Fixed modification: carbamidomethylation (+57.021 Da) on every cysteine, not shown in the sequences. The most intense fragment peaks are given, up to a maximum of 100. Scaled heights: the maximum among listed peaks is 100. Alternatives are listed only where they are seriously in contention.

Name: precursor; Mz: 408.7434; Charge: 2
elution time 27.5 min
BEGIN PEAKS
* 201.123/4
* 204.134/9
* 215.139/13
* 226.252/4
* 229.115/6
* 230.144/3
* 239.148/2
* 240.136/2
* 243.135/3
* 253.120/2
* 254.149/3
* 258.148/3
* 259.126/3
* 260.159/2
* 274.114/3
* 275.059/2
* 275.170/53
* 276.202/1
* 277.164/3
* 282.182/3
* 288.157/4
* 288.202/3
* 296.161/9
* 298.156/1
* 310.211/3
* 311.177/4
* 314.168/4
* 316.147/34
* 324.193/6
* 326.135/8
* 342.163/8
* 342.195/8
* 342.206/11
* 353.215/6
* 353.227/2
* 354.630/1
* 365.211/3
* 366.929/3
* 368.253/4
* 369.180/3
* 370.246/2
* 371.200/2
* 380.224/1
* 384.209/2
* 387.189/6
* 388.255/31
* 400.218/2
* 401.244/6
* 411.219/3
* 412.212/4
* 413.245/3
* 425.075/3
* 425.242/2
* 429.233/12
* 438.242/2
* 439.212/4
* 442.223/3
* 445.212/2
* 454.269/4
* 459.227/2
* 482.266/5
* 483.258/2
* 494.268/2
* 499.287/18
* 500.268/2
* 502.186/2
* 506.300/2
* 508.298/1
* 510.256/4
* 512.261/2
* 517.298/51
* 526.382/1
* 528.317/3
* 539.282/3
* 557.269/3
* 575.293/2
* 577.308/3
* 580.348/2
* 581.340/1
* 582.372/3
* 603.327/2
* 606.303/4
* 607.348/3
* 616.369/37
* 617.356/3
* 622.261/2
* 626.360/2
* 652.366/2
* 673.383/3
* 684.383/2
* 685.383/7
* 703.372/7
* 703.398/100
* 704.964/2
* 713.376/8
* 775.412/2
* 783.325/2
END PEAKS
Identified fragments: y2 +GK at 204.134; y3 +A at 275.170; y4 +L at 388.255; y5 +E at 517.298; y6 +V at 616.369; y7 +S at 703.398; b2 +LS at 201.123; b4 +VE at 429.233; y3-NH3 at 258.148; y4-H2O at 370.246; y5-H2O at 499.287; y5-NH3 at 500.268; y7-H2O at 685.383; b3-H2O at 282.182; b4-H2O at 411.219; b7-H2O at 652.366; int. EL-CO at 215.139; int. EL at 243.135; int. SVE at 316.147
Proposed peptide: LSVELAGK, probability 0.99
Modifications: none
Chemical formula: C36H65N9O12
Theoretical neutral mass: 815.4753 Da
Mass error: -3.7 ppm
Matched intensity: 60%
Bond coverage: 6 of 7
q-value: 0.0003
Protein match: E1-E2 cation pump ATPase fixI (fixI, A0A0H3C6P0)
Protein's organism: Caulobacter vibrioides

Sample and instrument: Sample source (organism): Caulobacter vibrioides NA1000. Proteolytic enzyme: trypsin. Acquisition was done on timsTOF Pro.